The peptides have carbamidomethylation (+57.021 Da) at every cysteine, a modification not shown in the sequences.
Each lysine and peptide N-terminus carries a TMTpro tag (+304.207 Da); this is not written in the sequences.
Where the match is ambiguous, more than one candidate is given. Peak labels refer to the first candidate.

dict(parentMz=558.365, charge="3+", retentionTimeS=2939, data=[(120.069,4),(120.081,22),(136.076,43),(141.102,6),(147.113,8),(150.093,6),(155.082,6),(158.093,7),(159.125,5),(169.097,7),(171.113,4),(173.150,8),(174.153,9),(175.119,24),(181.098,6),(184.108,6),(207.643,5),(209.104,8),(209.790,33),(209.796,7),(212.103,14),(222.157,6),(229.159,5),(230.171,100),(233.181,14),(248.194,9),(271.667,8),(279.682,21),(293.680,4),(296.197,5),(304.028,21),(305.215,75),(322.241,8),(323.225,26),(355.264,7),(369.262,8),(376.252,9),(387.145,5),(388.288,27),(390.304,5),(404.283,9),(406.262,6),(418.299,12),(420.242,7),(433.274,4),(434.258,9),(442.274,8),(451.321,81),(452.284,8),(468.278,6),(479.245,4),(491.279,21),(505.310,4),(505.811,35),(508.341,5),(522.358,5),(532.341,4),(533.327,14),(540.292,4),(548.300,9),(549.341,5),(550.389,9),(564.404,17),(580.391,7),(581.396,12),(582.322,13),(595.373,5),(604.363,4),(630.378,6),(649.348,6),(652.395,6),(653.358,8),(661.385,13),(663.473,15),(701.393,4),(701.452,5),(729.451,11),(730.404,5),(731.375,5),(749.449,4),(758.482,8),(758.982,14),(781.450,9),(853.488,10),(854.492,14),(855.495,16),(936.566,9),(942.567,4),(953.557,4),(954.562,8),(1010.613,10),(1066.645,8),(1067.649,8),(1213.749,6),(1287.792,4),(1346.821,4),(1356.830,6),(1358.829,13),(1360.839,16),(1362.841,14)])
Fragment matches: 305.215 cleaved tag, 369.262 b1^2, 451.321 y1, 505.811 b4^2, 564.404 y2, 663.473 y3, 936.566 y6, 1010.613 b4
Top hit: KGTDVLK
Certainty: 85%
Alternative assignments: none in contention
Calculated monoisotopic mass: 1672.0705 Da; Bonds covered: 4 of 6; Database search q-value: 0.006; From protein: 2-Hydroxyacid oxidase 1 (Hao1, B0BNF9); Residues: 296-302
Likely co-fragmented peptide: ADIGCTPGSGK [z=3] - 491.279 b2, 508.341 y2, 595.373 y3, 604.363 b3, 652.395 y4, 661.385 b4, 749.449 y5

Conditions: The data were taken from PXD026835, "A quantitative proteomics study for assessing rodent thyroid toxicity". organism=Rattus norvegicus. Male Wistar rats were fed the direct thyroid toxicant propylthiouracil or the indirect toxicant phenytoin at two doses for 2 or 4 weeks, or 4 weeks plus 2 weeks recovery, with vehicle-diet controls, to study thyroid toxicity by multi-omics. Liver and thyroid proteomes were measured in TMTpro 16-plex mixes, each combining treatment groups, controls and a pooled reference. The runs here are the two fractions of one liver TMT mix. Conditions of this sample: strain: Wistar (RjHan:WI), male; material: liver; fraction: 1. Protease: trypsin. The instrument was Q Exactive HF, and the fragmentation method was HCD.